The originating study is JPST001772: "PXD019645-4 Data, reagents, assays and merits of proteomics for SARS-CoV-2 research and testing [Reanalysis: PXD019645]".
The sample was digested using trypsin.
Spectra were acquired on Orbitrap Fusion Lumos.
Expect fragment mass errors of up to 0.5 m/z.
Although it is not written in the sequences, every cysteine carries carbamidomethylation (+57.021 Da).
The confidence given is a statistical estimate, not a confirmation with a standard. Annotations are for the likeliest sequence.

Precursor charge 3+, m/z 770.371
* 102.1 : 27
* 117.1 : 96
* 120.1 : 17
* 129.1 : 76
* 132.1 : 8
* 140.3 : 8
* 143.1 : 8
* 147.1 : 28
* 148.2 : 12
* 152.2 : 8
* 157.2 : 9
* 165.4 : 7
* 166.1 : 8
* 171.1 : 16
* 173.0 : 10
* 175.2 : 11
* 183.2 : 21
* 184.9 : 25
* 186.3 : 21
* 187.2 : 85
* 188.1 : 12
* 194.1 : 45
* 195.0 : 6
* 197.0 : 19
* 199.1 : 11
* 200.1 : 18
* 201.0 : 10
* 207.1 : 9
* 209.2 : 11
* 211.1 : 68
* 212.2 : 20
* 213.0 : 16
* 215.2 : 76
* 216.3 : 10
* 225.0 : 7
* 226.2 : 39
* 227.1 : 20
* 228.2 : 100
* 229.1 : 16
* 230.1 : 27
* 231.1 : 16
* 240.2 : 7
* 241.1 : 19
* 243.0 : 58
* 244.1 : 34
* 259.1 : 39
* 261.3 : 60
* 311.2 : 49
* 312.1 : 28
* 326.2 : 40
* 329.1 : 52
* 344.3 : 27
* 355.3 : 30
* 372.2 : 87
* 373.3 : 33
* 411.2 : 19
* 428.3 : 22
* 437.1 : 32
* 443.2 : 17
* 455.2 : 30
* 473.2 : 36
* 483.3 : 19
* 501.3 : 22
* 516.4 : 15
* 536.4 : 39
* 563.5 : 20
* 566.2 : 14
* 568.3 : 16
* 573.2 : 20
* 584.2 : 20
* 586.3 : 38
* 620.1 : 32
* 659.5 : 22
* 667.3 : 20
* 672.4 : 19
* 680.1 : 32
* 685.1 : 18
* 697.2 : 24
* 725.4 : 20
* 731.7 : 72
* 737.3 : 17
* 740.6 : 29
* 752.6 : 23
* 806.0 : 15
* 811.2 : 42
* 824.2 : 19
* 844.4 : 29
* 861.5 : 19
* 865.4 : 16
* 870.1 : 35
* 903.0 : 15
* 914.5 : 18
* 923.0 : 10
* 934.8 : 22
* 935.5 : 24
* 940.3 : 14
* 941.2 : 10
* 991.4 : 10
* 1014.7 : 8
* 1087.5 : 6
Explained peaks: 147.1 (y1); 261.3 (y2); 811.2 (y6); 940.3 (y7); 563.5 (y9^2); 620.1 (y10^2); 870.1 (y14^2); 934.8 (y15^2); 991.4 (y16^2); 228.2 (b2); 329.1 (b3); 165.4 (b3^2); 129.1 (y1-H2O); 311.2 (b3-H2O); 200.1 (a2); 536.4 (y4 or b9^2); 120.1 (Imm-F); 941.2 (y7 iso1)
Likeliest peptide: VQTLEELEELGKEDCFQNK
Est. probability: 0.99
Modifications: only the fixed ones; Elemental formula: C98H157N25O37S; Theoretical neutral mass: 2308.0893 Da; Matched intensity: 24%; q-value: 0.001; Observed mass: 2308.091 Da; Residues the ladder does not order: V1-Q2, E6-E9, G11-K12, D14-Q17